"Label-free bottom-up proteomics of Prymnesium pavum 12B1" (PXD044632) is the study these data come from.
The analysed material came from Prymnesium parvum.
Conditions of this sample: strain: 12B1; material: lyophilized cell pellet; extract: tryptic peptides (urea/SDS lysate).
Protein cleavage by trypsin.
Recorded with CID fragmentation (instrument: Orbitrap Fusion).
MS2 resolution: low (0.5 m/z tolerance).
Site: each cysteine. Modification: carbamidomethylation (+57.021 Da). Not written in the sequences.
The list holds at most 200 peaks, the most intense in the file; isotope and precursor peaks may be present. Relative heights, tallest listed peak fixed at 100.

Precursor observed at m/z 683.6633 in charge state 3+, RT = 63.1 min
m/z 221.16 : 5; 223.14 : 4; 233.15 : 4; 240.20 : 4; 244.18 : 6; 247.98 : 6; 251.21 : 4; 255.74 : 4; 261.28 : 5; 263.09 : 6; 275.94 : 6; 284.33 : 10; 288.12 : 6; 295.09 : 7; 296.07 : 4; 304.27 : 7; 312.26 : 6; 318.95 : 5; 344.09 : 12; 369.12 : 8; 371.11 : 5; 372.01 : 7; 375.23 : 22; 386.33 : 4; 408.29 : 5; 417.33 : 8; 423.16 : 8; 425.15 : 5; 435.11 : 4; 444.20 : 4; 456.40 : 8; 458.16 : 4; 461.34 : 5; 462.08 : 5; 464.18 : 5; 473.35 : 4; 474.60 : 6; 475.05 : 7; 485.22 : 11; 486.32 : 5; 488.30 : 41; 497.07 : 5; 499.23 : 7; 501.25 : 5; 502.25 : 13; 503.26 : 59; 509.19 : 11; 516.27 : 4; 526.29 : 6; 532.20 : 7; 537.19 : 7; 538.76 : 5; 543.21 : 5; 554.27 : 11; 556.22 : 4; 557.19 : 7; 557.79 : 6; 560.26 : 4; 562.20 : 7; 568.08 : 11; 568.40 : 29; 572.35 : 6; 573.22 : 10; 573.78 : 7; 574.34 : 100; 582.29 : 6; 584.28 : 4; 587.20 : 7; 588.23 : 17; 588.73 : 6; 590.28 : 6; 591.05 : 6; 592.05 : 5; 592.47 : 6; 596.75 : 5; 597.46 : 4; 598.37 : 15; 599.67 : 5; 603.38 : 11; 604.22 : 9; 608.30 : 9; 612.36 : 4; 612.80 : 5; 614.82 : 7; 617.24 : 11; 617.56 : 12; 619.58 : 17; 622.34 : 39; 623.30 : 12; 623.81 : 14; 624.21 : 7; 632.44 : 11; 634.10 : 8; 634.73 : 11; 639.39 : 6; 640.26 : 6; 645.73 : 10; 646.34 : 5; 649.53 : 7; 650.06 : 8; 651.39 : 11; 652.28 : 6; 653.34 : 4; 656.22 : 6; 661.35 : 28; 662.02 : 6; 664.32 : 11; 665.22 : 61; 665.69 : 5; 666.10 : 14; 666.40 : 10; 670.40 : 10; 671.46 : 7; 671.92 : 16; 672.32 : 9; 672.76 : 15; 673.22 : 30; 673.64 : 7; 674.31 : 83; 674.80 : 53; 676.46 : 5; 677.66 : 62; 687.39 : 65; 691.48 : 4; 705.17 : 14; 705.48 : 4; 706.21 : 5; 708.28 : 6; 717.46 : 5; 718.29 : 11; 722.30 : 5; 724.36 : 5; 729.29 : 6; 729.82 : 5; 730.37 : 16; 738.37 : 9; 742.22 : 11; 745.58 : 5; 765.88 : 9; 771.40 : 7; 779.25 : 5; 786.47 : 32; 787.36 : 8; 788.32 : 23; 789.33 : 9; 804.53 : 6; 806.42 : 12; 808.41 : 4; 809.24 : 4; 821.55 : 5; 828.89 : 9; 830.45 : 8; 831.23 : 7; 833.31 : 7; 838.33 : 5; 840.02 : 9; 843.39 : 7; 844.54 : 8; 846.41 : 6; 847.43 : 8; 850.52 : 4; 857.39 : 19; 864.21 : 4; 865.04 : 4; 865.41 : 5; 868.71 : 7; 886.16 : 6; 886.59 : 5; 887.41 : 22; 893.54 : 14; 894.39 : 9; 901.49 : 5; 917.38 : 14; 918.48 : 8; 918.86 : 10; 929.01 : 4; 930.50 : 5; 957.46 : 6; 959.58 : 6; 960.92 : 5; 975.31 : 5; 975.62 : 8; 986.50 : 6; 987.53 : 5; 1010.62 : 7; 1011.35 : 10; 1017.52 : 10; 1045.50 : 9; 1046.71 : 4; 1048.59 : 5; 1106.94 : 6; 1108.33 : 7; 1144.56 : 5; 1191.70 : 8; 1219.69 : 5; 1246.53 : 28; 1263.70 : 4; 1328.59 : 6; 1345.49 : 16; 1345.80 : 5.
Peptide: QFNEATDEKEAVIAQAER
P(correct): 99%
Molecular formula: C86H137N25O33
Calculated monoisotopic mass: 2047.9811 Da
Precursor mass error: -6.3 ppm
Bonds covered: 13 of 17
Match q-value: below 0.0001
Protein match: IPT/TIG domain-containing protein (AB1Y20_017818, A0AB34JN64)
Residues: 3147-3164
Taxon: Prymnesium parvum
Observed mass: 2047.968 Da
Order not shown by the fragments: Q1-F2, T6-D7, E8-K9, E17-R18
Matched peaks:
y2: 304.27
y3: 375.23
b4-NH3: 502.25
y4: 503.26
y15 3+: 554.27
b5-NH3: 573.22
y5: 574.34
b5: 590.28
y11 2+: 622.34
b11 2+: 632.44
y6-NH3: 670.40
b6-NH3: 674.31
parent-H2O 3+: 677.66
y6: 687.39
y13 2+: 730.37
b13 2+: 738.37
y14 2+: 765.88
y7: 786.47
y7 M+1: 787.36
b7-H2O: 788.32
b7: 806.42
b15-H2O 2+: 828.89
y8: 857.39
y16 2+: 887.41
b8-H2O: 917.38
b8-H2O M+1: 918.48
y9: 986.50
b9-H2O: 1045.50